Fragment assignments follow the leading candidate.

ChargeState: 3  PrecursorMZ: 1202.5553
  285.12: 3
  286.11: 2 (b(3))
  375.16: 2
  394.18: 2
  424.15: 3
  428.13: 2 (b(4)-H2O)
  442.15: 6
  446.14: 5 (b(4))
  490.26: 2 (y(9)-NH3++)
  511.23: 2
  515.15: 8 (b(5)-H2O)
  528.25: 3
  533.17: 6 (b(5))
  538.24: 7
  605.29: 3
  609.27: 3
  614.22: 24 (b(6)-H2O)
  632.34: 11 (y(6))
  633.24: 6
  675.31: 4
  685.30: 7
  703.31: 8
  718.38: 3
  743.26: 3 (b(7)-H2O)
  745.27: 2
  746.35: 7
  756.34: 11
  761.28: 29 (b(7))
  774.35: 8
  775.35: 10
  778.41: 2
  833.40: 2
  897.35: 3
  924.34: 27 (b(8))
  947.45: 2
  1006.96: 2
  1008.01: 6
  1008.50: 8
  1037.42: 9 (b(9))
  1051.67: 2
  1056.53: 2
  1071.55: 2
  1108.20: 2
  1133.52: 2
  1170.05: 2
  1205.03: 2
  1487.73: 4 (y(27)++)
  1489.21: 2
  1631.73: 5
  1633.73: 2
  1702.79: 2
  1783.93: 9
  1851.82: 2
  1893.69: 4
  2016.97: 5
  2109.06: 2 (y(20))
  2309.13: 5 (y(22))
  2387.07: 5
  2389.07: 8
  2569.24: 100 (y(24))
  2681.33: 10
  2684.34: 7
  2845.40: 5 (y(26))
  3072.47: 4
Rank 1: [Delta:H(2)C(2)]-DGSC[Carbamidomethyl]SVEYIPYEAGTYSLNVTYGGHQVPGSPFK 0.40

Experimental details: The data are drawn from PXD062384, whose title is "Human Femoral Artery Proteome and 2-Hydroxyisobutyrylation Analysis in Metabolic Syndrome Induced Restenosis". Biological source: Homo sapiens. Protease: trypsin. Mass spectrometer used: timsTOF Pro. Where isotope peaks gave a fragment's charge, it was converted to its singly charged m/z.